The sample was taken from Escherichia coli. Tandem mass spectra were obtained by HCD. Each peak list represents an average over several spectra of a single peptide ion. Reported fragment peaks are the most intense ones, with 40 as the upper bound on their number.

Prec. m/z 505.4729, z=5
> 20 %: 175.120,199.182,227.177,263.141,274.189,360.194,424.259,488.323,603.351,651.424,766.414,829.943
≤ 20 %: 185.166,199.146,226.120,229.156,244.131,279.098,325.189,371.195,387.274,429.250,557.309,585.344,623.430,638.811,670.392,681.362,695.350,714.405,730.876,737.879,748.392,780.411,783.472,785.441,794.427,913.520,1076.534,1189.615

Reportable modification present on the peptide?
Modifications to report: none.

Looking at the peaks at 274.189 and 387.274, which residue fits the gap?
The difference is 113.085, which corresponds to leucine or isoleucine (L/I), residue mass 113.084.

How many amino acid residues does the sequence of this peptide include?
The peptide is 23 residues long.

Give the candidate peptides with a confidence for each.
VVGDVIGKYHPHGDLAVYDTIVR (99%)

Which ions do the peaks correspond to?
y1+ at 175.12, y2+ at 274.19, y3+ at 387.27, y4+ at 488.32, y5+ at 603.35, y6+ at 766.41, b2+ at 199.15, b4+ at 371.20, b14++ at 737.88, b15++ at 794.43, b16++ at 829.94, y5-H2O+ at 585.34, b9-H2O+ at 913.52